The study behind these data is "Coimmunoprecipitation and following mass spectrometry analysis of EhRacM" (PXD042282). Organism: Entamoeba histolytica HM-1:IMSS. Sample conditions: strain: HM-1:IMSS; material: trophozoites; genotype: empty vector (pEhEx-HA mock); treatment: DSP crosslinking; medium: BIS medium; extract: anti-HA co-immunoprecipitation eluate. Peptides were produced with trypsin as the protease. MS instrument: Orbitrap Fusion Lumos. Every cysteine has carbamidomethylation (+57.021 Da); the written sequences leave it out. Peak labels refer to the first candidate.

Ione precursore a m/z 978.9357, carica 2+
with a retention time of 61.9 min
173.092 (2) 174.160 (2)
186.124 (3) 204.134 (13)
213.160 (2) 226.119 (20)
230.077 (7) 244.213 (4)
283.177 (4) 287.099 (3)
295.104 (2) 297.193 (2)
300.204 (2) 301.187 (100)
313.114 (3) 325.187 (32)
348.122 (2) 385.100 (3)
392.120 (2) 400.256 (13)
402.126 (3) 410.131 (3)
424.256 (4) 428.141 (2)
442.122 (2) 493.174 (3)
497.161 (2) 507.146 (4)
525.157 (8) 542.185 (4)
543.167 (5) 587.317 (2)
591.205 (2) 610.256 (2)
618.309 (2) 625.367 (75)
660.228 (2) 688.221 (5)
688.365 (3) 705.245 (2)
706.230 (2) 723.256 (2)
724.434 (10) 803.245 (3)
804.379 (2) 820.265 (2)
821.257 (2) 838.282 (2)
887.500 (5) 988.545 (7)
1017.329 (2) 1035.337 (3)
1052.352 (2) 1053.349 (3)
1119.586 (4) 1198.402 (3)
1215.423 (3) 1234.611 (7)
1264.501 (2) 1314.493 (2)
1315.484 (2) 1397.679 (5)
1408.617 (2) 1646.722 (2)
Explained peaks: 204.134 [y2 +GK], 301.187 [y3 +P], 400.256 [y4 +V], 625.367 [y6 +PQ], 724.434 [y7 +V], 887.500 [y8 +Y], 988.545 [y9 +T], 1119.586 [y10 +M], 1234.611 [y11 +D], 1397.679 [y12 +Y], 230.077 [b2 +DN], 287.099 [b3 +G], 402.126 [b4 +D], 723.256 [b7 +GTY], 838.282 [b8 +D], 186.124 [y2-H2O], 283.177 [y3-H2O], 385.100 [b4-NH3], 442.122 [b5-NH3], 542.185 [b6-H2O], 543.167 [b6-NH3], 705.245 [b7-H2O], 706.230 [b7-NH3], 821.257 [b8-NH3], 1053.349 [b10-NH3], 1215.423 [b11-H2O], 1314.493 [b12-H2O], 1315.484 [b12-NH3], 226.119 [internal PQ], 325.187 [internal VPQ], 348.122 [internal DMT], 424.256 [internal VPQV]
ID: DNGDGTYDMTYVPQVPGK
P(correct): 0.99
PTMs: none | Calculated mass: 1955.8571 Da | Precursor mass error: -0.1 ppm | Intensity explained: 81% | Protein match: Filamin 2, putative (EHI_104630, C4LZ72) | Residues whose order the peaks leave open: D1-N2, G5-T6, P13-Q14, G17-K18